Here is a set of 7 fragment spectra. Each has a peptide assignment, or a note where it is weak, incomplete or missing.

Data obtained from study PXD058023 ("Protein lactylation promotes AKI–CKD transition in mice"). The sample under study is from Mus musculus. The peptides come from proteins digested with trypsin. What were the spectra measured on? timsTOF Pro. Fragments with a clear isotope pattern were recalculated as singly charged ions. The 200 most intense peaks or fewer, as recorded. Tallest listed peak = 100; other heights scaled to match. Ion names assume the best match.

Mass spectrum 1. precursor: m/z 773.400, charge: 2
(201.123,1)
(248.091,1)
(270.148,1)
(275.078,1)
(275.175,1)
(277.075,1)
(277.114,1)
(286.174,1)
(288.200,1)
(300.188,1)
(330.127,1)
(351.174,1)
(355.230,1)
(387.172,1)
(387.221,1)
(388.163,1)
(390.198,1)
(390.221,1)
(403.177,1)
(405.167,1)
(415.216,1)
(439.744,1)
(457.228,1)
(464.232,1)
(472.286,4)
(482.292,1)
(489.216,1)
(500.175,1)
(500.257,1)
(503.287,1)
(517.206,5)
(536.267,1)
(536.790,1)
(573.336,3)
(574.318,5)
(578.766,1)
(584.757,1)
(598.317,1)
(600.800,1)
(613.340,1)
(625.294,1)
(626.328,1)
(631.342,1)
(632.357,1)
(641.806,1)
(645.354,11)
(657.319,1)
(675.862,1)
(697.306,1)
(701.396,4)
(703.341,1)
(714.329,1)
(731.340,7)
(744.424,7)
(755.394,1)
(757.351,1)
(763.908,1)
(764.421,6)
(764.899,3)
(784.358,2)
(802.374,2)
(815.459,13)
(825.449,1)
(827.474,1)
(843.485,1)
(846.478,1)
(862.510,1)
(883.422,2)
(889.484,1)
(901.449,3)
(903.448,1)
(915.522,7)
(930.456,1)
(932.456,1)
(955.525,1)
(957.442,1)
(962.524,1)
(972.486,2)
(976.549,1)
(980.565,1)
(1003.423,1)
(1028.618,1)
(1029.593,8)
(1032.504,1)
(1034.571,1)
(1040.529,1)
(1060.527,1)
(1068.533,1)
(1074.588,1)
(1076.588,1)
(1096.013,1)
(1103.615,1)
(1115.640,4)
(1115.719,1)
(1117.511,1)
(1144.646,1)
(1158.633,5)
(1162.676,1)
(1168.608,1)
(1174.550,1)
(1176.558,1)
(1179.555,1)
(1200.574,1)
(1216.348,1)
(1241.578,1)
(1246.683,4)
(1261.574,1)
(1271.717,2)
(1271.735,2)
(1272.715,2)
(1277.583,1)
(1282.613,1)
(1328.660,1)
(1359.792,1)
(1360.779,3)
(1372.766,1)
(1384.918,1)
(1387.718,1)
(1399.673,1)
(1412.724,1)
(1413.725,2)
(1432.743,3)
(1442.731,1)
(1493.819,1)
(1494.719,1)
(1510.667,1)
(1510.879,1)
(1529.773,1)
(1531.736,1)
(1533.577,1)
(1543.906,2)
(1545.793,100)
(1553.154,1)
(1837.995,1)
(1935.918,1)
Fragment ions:
390.198  y4
574.318  y6
645.354  y7
744.424  y8
815.459  y9
1029.593  y10
1158.633  y11
1271.717  y12
275.078  b2
388.163  b3
517.206  b4
731.340  b5
802.374  b6
901.449  b7
972.486  b8
1328.660  b12
1399.673  b13
201.123  y2-NH3
1413.725  y13-H2O
500.175  b4-NH3
784.358  b6-H2O
703.341  a5
1545.793  p
355.230  int. VAAL
415.216  int. EK[hydroxyisobutyryl]A
1272.715  y12 13C
Suggested sequence: NC[Carbamidomethyl]LEK[hydroxyisobutyryl]AVAALDGAK [fairly high]
Share of listed intensity explained: 64%
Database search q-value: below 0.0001
Observed mass: 1544.785 Da

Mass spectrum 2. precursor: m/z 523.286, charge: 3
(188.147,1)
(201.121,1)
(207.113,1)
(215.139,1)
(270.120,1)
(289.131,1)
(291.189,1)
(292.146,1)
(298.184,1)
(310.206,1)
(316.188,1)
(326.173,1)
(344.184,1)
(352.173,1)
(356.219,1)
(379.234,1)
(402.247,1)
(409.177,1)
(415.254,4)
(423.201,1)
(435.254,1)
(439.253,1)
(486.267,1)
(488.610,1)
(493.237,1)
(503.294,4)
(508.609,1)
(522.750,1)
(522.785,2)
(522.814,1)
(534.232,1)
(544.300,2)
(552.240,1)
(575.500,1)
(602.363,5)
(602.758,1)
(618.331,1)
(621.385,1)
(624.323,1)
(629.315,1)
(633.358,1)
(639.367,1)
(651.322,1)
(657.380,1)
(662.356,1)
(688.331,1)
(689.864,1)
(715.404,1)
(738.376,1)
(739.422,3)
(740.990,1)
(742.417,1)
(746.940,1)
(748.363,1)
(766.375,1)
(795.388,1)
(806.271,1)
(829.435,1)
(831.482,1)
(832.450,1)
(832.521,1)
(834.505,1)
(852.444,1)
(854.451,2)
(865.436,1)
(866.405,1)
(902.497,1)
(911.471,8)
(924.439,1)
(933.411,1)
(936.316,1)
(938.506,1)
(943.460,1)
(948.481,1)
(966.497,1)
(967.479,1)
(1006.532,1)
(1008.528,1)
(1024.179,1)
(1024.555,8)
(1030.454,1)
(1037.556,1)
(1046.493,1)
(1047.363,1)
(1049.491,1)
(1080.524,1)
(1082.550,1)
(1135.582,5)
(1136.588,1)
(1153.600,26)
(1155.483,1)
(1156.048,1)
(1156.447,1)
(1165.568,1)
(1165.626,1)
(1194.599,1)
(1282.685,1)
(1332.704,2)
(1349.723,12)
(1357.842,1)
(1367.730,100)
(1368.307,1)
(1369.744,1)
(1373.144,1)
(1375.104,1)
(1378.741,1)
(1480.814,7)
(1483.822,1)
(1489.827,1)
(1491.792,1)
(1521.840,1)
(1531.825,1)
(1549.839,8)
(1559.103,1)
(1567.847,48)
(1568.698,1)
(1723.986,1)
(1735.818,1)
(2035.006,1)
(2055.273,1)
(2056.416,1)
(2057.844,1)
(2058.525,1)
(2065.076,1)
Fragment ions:
402.247  y3
503.294  y4
602.363  y5
739.422  y6
854.451  y7
911.471  y8
1024.555  y9
1153.600  y10
1367.730  y11
1480.814  y12
201.121  b2
415.254  b3
544.300  b4
657.380  b5
829.435  b7
966.497  b8
486.267  y4-NH3
1135.582  y10-H2O
1349.723  y11-H2O
639.367  b5-H2O
948.481  b8-H2O
1567.847  p
316.188  int. K[hydroxyisobutyryl]E-CO
326.173  int. K[hydroxyisobutyryl]E-H2O
344.184  int. K[hydroxyisobutyryl]E
423.201  int. LGDH
1136.588  y10-H2O 13C
Suggested sequence: SIK[hydroxyisobutyryl]ELGDHVTNLR [fairly high]
Share of listed intensity explained: 85%
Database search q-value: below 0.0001
Observed mass: 1566.836 Da

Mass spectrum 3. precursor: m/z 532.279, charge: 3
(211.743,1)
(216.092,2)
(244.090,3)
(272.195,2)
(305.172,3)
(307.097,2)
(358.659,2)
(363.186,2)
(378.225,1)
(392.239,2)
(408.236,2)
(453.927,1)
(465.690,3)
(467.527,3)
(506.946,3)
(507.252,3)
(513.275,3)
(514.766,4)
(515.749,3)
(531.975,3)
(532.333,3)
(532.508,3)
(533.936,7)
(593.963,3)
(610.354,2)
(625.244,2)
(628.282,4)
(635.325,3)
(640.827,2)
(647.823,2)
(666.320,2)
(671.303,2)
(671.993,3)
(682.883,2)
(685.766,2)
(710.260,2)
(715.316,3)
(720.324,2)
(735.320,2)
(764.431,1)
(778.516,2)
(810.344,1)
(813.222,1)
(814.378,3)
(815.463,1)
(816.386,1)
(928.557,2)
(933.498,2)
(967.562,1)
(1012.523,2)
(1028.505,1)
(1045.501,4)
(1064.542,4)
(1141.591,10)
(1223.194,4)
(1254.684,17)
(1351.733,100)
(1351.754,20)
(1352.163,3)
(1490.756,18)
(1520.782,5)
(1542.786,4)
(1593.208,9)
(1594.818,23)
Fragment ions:
628.282  y5
715.316  y6
814.378  y7
1028.505  y8
514.766  y8 2+
1141.591  y9
1254.684  y10
1351.733  y11
244.090  b2
967.562  b8
764.431  b6-NH3
1064.542  b9-H2O
1594.818  p
Suggested sequence: NEPIIK[hydroxyisobutyryl]VSDHSNR [fairly high]
Share of listed intensity explained: 52%
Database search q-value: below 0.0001
Observed mass: 1593.815 Da

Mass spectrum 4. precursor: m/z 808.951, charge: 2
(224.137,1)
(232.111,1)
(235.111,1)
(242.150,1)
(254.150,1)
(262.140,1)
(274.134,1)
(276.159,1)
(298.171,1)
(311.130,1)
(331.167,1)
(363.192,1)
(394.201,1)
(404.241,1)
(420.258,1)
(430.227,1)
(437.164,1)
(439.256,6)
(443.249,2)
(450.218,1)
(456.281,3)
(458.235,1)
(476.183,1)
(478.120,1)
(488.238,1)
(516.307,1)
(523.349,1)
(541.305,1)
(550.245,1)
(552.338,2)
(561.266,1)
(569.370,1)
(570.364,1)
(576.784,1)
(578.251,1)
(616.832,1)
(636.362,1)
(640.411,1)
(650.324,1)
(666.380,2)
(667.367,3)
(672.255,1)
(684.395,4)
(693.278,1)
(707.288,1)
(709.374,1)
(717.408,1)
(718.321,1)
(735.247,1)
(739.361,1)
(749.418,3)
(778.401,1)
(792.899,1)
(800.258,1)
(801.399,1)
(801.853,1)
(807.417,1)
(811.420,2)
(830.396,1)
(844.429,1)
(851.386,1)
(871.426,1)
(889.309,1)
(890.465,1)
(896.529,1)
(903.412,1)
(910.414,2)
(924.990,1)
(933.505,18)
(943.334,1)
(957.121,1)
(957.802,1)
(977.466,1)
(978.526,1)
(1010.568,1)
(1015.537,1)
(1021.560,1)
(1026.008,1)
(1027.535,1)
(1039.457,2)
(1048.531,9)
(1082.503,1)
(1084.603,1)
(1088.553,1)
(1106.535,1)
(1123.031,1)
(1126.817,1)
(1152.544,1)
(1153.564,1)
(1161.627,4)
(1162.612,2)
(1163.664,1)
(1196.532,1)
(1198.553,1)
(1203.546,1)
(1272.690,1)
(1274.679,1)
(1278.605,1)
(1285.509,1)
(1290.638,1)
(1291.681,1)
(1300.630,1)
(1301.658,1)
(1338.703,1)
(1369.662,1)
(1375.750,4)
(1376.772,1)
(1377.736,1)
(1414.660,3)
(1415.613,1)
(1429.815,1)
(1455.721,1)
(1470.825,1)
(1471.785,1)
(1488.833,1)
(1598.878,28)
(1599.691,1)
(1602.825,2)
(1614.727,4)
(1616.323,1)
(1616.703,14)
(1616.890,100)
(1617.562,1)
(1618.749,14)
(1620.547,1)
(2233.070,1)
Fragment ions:
749.418  y6
933.505  y8
1048.531  y9
1161.627  y10
1375.750  y11
1488.833  y12
242.150  b2
456.281  b3
569.370  b4
684.395  b5
1470.825  y12-H2O
1471.785  y12-NH3
224.137  b2-H2O
439.256  b3-NH3
552.338  b4-NH3
666.380  b5-H2O
667.367  b5-NH3
1616.890  p
443.249  int. K[hydroxyisobutyryl]LD
Suggested sequence: QIK[hydroxyisobutyryl]LDPSPQTIYK [low]
Observed mass: 1615.887 Da

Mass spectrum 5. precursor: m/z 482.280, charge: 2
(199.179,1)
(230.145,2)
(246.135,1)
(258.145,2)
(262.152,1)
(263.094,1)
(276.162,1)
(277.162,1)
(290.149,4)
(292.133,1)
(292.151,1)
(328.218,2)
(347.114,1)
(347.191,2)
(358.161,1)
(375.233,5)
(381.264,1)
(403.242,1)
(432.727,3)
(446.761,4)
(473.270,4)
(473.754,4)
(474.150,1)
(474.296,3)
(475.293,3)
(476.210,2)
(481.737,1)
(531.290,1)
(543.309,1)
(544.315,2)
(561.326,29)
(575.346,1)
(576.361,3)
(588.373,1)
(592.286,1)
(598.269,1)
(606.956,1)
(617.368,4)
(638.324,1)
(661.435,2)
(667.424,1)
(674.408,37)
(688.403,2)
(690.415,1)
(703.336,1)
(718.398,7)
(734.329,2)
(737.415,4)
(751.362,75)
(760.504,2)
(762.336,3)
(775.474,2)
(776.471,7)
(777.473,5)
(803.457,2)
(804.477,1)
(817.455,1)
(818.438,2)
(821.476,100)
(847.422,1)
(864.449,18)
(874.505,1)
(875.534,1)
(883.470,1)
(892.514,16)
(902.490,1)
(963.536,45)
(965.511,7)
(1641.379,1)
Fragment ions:
347.191  y3
561.326  y4
674.408  y5
821.476  y6
892.514  y7
446.761  y7 2+
290.149  b3
617.368  b5
688.403  b6
817.455  b7
258.145  y2-H2O
543.309  y4-H2O
803.457  y6-H2O
874.505  y7-H2O
262.152  a3
473.270  p-H2O 2+
475.293  int. FIK[hydroxyisobutyryl]
Suggested sequence: AAFIK[hydroxyisobutyryl]AEK [fairly high]
Share of listed intensity explained: 48%
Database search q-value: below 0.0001
Observed mass: 962.545 Da

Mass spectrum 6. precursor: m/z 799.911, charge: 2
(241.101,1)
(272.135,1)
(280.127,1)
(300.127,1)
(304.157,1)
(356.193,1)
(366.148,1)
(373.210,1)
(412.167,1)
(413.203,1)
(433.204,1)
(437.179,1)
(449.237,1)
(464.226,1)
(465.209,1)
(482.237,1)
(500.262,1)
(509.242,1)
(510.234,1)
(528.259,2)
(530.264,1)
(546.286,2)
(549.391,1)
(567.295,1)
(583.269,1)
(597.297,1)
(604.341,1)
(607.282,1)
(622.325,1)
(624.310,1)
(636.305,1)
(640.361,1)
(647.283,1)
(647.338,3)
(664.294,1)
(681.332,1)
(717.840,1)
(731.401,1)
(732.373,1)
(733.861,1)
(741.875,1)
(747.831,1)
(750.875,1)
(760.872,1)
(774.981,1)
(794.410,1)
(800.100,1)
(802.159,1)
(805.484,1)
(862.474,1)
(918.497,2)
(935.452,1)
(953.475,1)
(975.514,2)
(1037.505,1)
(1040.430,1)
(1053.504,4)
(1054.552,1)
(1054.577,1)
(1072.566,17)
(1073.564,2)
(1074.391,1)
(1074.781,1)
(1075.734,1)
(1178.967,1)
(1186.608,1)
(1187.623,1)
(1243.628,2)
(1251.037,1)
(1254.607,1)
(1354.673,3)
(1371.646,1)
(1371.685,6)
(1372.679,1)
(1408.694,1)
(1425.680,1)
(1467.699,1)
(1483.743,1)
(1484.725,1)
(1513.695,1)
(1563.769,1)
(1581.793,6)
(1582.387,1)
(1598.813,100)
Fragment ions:
304.157  y2
433.204  y3
546.286  y4
647.338  y5
918.497  y7
975.514  y8
1072.566  y9
1186.608  y10
1243.628  y11
622.325  y11 2+
1371.685  y12
356.193  b3
624.310  b6
681.332  b7
1054.552  y9-H2O
1354.673  y12-NH3
509.242  b5-H2O
510.234  b5-NH3
607.282  b6-NH3
935.452  b9-NH3
1598.813  p
373.210  int. GK[hydroxyisobutyryl]T
1073.564  y9 13C
1372.679  y12 13C
Suggested sequence: VQQGNPGGK[hydroxyisobutyryl]TLEER [fairly high]
Share of listed intensity explained: 80%
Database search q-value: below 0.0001
Observed mass: 1597.807 Da

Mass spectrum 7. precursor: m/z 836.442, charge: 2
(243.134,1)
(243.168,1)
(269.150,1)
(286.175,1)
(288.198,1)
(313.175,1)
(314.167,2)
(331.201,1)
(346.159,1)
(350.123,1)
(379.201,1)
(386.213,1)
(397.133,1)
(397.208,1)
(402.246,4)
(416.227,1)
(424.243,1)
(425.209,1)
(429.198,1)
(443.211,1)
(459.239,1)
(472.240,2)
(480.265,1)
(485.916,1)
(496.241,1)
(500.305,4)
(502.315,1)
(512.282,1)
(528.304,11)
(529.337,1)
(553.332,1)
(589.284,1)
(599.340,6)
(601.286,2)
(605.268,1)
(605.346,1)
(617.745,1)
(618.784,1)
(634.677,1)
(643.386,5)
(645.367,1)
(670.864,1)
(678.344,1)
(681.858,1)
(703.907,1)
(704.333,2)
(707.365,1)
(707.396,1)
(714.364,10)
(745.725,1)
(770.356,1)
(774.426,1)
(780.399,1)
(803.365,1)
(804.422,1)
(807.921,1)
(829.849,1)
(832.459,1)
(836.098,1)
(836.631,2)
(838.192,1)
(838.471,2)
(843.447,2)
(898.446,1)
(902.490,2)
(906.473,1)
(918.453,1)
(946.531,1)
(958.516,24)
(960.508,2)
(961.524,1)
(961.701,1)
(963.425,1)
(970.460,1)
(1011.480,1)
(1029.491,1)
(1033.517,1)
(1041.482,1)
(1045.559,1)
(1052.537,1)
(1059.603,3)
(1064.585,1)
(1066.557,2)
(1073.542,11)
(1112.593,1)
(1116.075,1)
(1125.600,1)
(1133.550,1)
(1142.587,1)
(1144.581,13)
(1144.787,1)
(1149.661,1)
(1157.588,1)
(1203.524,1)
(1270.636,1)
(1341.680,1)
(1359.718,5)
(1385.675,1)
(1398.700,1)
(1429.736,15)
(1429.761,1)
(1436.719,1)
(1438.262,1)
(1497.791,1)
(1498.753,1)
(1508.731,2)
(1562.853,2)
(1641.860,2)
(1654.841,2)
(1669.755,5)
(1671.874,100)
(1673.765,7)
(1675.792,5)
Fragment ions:
288.198  y2
402.246  y3
643.386  y5
774.426  y6
958.516  y8
1073.542  y9
1144.581  y10
1429.736  y12
243.134  b2
314.167  b3
528.304  b4
599.340  b5
714.364  b6
898.446  b8
1029.491  b9
1142.587  b10
1270.636  b11
843.447  y7-H2O
1341.680  y11-NH3
670.864  y11-H2O 2+
397.208  b7-H2O 2+
1011.480  b9-H2O
286.175  a3
500.305  a4
1671.874  p
472.240  int. AK[hydroxyisobutyryl]AD
Suggested sequence: LEAK[hydroxyisobutyryl]ADPSMLQNLR [fairly high]
Share of listed intensity explained: 70%
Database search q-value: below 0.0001
Observed mass: 1670.869 Da